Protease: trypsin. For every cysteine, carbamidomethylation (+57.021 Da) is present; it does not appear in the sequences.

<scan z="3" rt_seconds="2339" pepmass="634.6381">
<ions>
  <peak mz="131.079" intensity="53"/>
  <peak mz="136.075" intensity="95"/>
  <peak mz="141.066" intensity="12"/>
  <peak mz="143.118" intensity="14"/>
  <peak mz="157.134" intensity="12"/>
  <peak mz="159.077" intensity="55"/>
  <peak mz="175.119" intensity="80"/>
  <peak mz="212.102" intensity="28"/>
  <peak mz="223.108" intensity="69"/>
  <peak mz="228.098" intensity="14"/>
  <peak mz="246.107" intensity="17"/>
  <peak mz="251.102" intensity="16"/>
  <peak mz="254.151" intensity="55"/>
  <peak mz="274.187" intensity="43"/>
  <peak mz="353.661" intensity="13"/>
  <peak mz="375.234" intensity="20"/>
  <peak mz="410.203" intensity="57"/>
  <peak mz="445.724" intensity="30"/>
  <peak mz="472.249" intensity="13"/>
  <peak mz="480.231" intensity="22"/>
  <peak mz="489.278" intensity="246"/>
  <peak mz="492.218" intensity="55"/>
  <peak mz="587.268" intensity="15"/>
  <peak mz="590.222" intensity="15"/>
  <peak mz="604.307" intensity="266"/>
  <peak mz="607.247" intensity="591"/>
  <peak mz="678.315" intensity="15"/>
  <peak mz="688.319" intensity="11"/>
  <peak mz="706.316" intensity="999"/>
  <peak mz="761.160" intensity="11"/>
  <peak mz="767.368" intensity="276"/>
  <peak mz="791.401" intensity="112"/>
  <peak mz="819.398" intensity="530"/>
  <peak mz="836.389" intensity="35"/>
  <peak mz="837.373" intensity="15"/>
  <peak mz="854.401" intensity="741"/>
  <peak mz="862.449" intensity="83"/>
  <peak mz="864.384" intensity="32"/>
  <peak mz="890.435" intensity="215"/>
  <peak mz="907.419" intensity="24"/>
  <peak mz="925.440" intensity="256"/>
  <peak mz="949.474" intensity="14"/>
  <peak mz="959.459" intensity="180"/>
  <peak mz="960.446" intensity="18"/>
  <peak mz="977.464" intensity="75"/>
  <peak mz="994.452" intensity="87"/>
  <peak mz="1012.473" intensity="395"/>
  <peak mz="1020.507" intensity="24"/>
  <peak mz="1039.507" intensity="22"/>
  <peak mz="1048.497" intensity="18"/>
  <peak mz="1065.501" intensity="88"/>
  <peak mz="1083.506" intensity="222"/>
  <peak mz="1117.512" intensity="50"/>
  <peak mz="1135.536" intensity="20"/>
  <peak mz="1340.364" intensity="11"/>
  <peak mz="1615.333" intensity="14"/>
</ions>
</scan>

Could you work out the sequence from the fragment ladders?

From precursor m/z 634.6381 and charge 3+, the neutral mass comes to 1900.892 Da.

Beginning at water plus a proton (19.018), read the y ions from the C-terminus:
y1 175.119: +156.101 = R
y2 274.187: +99.068 = V
y3 375.234: +101.047 = T
y4 489.278: +114.044 = N
y5 604.307: +115.029 = D
y6 767.368: +163.061 = Y
y7 854.401: +87.033 = S
y8 925.440: +71.039 = A
y9 1012.473: +87.033 = S
y10 1083.506: +71.033 = A
From the final y ion to the full peptide (MH+): 818.39 = a gap, left open

From a start of one proton (1.007), the b ions read from the N-terminal end:
b 492.218: +491.211 = a gap, left open
b 607.247: +115.029 = D
b 706.316: +99.069 = V
b 819.398: +113.082 = L/I
b 890.435: +71.037 = A
b 977.464: +87.029 = S
b 1048.497: +71.033 = A
b 1135.536: +87.039 = S

From these steps alone: [491.211 Da]DVLASASYDNTVR. Read L as L or I.

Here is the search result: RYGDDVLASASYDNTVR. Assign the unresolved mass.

491.211 Da is RYGD, whose residues add up to 491.213.
Its calculated mass is 1900.892 Da, and the precursor gives 1900.892.

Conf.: secure
Labelled peaks: [(136.075, "imm Y"), (141.066, "internal AS-H2O"), (159.077, "internal AS"), (175.119, "y1"), (223.108, "internal SY-CO"), (228.098, "internal SAS-H2O"), (246.107, "internal SAS"), (251.102, "internal SY"), (274.187, "y2"), (353.661, "b6^2"), (375.234, "y3"), (410.203, "b7^2"), (445.724, "b8^2"), (472.249, "y4-NH3"), (480.231, "b9-H2O^2"), (489.278, "y4"), (492.218, "b4"), (590.222, "b5-NH3"), (604.307, "y5"), (607.247, "b5"), (706.316, "b6"), (767.368, "y6"), (791.401, "a7"), (819.398, "b7"), (836.389, "y7-H2O"), (837.373, "y7-NH3"), (854.401, "y7"), (890.435, "b8"), (907.419, "y8-H2O"), (925.440, "y8"), (949.474, "a9"), (959.459, "b9-H2O"), (960.446, "b9-NH3"), (977.464, "b9"), (994.452, "y9-H2O"), (1012.473, "y9"), (1020.507, "a10"), (1048.497, "b10"), (1065.501, "y10-H2O"), (1083.506, "y10"), (1135.536, "b11")]